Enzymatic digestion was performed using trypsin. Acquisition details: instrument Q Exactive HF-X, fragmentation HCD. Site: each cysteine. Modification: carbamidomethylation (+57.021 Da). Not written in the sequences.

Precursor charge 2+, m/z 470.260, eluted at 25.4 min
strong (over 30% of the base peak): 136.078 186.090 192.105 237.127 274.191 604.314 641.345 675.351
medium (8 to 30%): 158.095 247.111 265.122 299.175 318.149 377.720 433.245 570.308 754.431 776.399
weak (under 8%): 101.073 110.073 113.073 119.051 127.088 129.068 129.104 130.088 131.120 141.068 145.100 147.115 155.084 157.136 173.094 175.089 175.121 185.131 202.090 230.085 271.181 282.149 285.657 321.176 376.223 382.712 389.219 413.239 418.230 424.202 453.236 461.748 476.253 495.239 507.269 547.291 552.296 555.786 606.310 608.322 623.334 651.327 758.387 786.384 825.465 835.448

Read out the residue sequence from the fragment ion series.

Precursor at m/z 470.260 and 2+, hence neutral mass 938.505 Da.

Starting from water plus a proton (19.018), the y series reads from the C-terminus:
y1 147.115: +128.097 = K
y? 376.223: +229.108 = tentatively Q + T, order unknown
y? 433.245: +57.022 = G
y? 570.308: +137.063 = H
y? 641.345: +71.037 = A
y? 754.431: +113.086 = L/I
y? 825.465: +71.034 = A
What remains between the final y ion and the whole peptide (MH+)? 114.05 = N

b ladder as read from the N-terminus, with a proton (1.007) as the base:
b2 186.090: +185.083 = tentatively A + N, or G + Q, order unknown
b3 299.175: +113.085 = L/I
b5 507.269: +208.094 = tentatively A + H, order unknown

That gives NALAHG[gap 229.108]K; these steps do not settle the rest. Read L as L or I.

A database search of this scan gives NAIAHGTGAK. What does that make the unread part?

Gap 229.108 -> TGA (229.106)
Calculated mass 938.493 Da; observed 938.505 Da.

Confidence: very high, 99%
Peak assignments:
110.07 → imm. H
129.10 → y1-18
130.09 → y1-17
147.12 → y1
158.10 → a2
186.09 → b2
271.18 → a3
282.15 → b3-17
285.66 → y6^2+
299.18 → b3
321.18 → y7^2+
376.22 → y4
377.72 → y8^2+
413.24 → y9^2+
433.25 → y5
461.75 → p-17^2+
507.27 → b5
552.30 → y6-18
570.31 → y6
623.33 → y7-18
641.35 → y7
754.43 → y8
825.47 → y9